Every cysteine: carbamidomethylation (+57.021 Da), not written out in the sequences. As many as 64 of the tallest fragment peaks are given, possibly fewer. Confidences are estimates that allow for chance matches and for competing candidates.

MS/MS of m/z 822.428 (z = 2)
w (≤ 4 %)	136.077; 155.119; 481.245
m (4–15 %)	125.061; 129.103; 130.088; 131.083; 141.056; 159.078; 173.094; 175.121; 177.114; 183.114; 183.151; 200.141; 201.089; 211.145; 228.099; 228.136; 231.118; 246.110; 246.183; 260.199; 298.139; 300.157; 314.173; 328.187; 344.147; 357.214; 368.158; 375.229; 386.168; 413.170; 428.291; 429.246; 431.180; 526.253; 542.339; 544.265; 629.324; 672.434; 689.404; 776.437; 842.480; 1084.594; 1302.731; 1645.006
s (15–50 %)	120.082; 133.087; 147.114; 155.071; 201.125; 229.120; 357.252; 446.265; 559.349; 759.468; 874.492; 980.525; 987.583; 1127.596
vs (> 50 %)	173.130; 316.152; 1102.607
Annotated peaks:
mz,ion
147.11,y1+ +K
260.20,y2+ +L
357.25,y3+ +P
428.29,y4+ +A
542.34,y5+ +N
689.40,y6+ +F
776.44,y7+ +S
980.53,y9+ +GF
1127.60,y10+ +F
159.08,b2+ +SA
129.10,y1-H2O+
130.09,y1-NH3+
386.17,b5-H2O+
131.08,a2+
120.08,F immonium
Sequences that fit: {"SATGSLFGFSFNAPLK": "high, 99%"}
Molecular formula: C77H114N18O22; Theoretical neutral mass: 1642.8355 Da; Backbone bonds with an ion: 10 of 15; Cleavage: one end was not made by the enzyme; Order not fixed by the main ion series: S1-A2, T3-L6, G8-F9

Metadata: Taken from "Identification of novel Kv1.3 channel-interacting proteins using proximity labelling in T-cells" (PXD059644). This one is from Homo sapiens. Conditions of this sample: strain: Jurkat clone E6-1; material: cells; medium: RPMI-1640 with 10% FBS. Protease for the digest: trypsin. What were the spectra measured on? Q Exactive. Fragment m/z values are singly charged equivalents where a charge could be assigned, and as recorded otherwise.